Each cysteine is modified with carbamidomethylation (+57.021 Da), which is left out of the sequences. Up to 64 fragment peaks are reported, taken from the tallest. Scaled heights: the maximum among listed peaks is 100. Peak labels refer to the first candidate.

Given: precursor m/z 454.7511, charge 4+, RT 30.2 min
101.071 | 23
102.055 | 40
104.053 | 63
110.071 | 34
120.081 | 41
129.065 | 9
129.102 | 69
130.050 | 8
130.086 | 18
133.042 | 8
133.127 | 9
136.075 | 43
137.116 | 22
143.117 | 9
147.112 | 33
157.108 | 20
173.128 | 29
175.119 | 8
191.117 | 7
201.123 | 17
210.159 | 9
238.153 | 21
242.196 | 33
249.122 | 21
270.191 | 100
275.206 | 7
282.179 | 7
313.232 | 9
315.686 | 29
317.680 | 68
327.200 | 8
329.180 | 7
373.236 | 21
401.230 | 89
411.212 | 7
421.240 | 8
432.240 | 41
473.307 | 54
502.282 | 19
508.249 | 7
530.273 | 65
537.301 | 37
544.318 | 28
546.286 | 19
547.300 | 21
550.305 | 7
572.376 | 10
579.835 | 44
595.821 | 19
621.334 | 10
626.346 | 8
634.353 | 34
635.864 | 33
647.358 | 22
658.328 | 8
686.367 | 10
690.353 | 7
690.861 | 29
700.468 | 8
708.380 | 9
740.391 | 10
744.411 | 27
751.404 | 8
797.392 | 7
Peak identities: 147.11 y1 +K; 275.21 y2 +K; 473.31 y4 +PT; 572.38 y5 +V; 700.47 y6 +K; 544.32 y9(2+) +CNI; 579.84 y10(2+) +A; 708.38 y12(2+) +EQ; 270.19 b2 +RL; 401.23 b3 +M; 201.12 b3(2+); 530.27 b4 +E; 658.33 b5 +Q; 129.10 y1-H2O; 130.09 y1-NH3; 242.20 a2; 373.24 a3; 502.28 a4; 327.20 PTK internal; 101.07 imm. Q; 102.06 imm. E; 104.05 imm. M; 133.04 imm. C(cam)
Peptide call: RLMEQACNIKVPTKK
Probability: 0.99
Mods: only the fixed ones; Protein: Rab GTPase-activating protein 1-like (RABGAP1L, Q5R372); Location: 771-785

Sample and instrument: This sample is of Homo sapiens origin. Conditions of this sample: extract: whole proteome; method: triplex SILAC (light/medium/heavy), basic reversed-phase fractionation, Q Exactive; silac mix: light lenalidomide 1 uM, medium lenalidomide 10 uM, heavy DMSO; fraction: 17. Peptides were generated by digestion with trypsin. Ions fragmented via HCD.